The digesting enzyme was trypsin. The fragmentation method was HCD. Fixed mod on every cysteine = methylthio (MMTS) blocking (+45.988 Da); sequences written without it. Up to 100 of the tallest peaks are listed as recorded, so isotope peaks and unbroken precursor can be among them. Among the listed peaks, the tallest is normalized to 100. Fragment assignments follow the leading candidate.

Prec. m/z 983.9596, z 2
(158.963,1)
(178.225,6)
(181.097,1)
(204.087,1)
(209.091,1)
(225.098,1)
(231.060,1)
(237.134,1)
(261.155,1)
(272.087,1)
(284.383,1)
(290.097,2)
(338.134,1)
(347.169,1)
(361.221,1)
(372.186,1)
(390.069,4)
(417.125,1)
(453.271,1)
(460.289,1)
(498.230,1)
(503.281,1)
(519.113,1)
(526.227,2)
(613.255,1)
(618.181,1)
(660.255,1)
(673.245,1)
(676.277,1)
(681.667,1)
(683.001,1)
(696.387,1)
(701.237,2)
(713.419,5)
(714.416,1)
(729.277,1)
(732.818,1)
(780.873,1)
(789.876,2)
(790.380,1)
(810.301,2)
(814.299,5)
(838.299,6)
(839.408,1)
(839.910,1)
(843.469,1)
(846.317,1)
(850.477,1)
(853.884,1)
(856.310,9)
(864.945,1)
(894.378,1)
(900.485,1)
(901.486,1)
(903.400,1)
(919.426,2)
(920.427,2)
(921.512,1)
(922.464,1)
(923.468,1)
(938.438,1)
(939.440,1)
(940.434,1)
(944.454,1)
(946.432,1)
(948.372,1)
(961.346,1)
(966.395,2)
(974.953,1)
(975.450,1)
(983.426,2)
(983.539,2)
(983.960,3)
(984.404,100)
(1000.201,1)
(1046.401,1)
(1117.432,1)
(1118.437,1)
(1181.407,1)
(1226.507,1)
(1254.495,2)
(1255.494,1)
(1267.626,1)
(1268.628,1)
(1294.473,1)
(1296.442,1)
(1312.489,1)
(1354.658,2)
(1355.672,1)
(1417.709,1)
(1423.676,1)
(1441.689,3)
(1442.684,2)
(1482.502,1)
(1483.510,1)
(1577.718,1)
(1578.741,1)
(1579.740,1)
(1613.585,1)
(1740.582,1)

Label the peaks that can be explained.
261.16	y(2)
503.28	y(4)
713.42	y(6)
850.48	y(7)
921.51	y(8)
1267.63	y(12)
1354.66	y(13)
1441.69	y(14)
1578.74	y(15)
789.88	y(15)++
839.41	y(16)++
290.10	b(3)
526.23	b(5)
613.26	b(6)
1046.40	b(11)
1117.43	b(12)
1254.50	b(13)
676.28	b(14)++
732.82	b(15)++
1577.72	b(16)
853.88	b(17)++
372.19	y(3)-H2O
696.39	y(6)-NH3
1423.68	y(14)-H2O
780.87	y(15)-H2O++
272.09	b(3)-H2O
498.23	a(5)
1226.51	a(13)
974.95	precursor-H2O++
975.45	precursor-NH3++
983.96	precursor++
453.27	int PLLE
714.42	y(6) 13C
790.38	y(15)++ 13C
839.91	y(16)++ 13C
1118.44	b(12) 13C
1255.49	b(13) 13C
1268.63	y(12) 13C
1355.67	y(13) 13C
1442.68	y(14) 13C
1579.74	y(15) 13C

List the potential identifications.
- SSDVHSSGSSDAHPLLENK (near certain, 99%)

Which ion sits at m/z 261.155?
The peak at m/z 261.155 comes from y(2), that is, the last 2 residues (NK), charge 1+.

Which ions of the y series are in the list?
y2, y4, y6, y7, y8, y12, y13, y14, y15 and y16.

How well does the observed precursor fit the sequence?
Using the theoretical m/z of 983.9587, one obtains an error of +0.9 ppm.